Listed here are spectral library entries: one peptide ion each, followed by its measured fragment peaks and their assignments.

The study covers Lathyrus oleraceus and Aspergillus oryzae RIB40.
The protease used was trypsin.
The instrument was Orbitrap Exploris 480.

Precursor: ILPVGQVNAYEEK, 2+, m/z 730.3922
1235.615; 47
1234.634; 12
1138.567; 19
1137.561; 8
1039.493; 61
1038.492; 48
1037.484; 15 (y9)
982.484; 6
960.479; 5
883.849; 4
853.415; 12
852.420; 4 (y7)
754.348; 11
753.342; 6 (y6)
675.358; 5
667.382; 6
640.302; 5
639.301; 5 (y5)
618.314; 100
617.811; 29
617.312; 8 (y11 2+)
574.774; 6
569.270; 4
405.203; 3 (y3)
385.390; 3
382.209; 8
277.153; 4
276.156; 10 (y2)
259.149; 3
254.151; 8
244.093; 3
227.176; 13 (b2)
199.180; 29 (a2)
197.129; 27
186.087; 3
169.134; 57
164.203; 3
147.113; 9 (y1)
136.076; 8 (Imm-Y)
130.086; 5 (y1-NH3)
129.102; 4 (y1-H2O)
123.574; 3
120.081; 4
Chance of being right: 99%

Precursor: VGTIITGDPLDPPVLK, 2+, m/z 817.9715
1264.736; 11 (y12)
1151.642; 15 (y11)
1050.587; 12 (y10)
913.372; 5
878.536; 24 (y8)
686.294; 12
658.303; 21
615.255; 6
553.372; 100 (y5)
456.317; 10 (y4)
371.228; 14 (b4)
353.218; 15 (b4-H2O)
343.235; 6 (a4)
333.672; 5
325.223; 10
258.146; 13 (b3)
240.134; 9 (b3-H2O)
194.023; 5
147.113; 4 (y1)
Chance of being right: 99%